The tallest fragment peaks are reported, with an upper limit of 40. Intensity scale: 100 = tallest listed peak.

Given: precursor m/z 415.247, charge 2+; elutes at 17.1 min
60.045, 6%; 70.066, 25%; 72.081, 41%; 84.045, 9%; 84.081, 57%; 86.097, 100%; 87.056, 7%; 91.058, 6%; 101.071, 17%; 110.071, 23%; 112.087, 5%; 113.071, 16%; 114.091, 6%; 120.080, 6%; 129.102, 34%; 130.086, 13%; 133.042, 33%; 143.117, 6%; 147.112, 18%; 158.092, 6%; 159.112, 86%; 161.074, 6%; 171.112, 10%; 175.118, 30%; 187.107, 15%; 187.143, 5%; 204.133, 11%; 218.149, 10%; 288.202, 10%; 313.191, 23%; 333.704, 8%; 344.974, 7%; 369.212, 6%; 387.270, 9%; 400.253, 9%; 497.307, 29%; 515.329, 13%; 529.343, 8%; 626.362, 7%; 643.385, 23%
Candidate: SVQQVLR
Estimated probability: 0.99
Lower-ranked matches: n/a
Modifications: none
Chemical formula: C35H64N12O11
Monoisotopic mass: 828.4818 Da
Intensity explained: 50%
Bond coverage: 5 of 6
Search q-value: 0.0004
Taxon: Nitrospira moscoviensis
Stretches of unproven order: S1-V2
Labelled peaks:
60.045, 6% [a(1)]; 70.066, 25% [none]; 72.081, 41% [imm. V]; 84.045, 9% [imm. Q-NH3]; 84.081, 57% [none]; 86.097, 100% [imm. L/I]; 87.056, 7% [none]; 91.058, 6% [none]; 101.071, 17% [imm. Q]; 110.071, 23% [none]; 112.087, 5% [imm. R-NH3]; 113.071, 16% [none]; 114.091, 6% [none]; 120.080, 6% [none]; 129.102, 34% [none]; 130.086, 13% [none]; 133.042, 33% [none]; 143.117, 6% [none]; 147.112, 18% [none]; 158.092, 6% [y(1)-NH3]; 159.112, 86% [a(2)]; 161.074, 6% [none]; 171.112, 10% [none]; 175.118, 30% [y(1)]; 187.107, 15% [b(2)]; 187.143, 5% [none]; 204.133, 11% [none]; 218.149, 10% [none]; 288.202, 10% [y(2)]; 313.191, 23% [none]; 333.704, 8% [none]; 344.974, 7% [none]; 369.212, 6% [none]; 387.270, 9% [y(3)]; 400.253, 9% [none]; 497.307, 29% [none]; 515.329, 13% [y(4)]; 529.343, 8% [none]; 626.362, 7% [y(5)-NH3]; 643.385, 23% [y(5)]

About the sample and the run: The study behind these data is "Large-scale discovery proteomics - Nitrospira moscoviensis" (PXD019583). Material from Nitrospira moscoviensis was analysed. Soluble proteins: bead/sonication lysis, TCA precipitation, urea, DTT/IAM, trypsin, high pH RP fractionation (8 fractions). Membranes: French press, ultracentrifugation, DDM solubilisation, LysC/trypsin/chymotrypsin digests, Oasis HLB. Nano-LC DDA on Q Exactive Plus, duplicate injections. Sample conditions: run type: fraction series; strain: M-1; genome: NZ_CP011801.1; material: cells; medium: NOB mineral salts medium with nitrite; setting: membrane bioreactor, steady state; extract: soluble protein fraction, high pH reversed-phase fractionated; fraction: high pH fraction 3. Digestion of the proteins employed trypsin.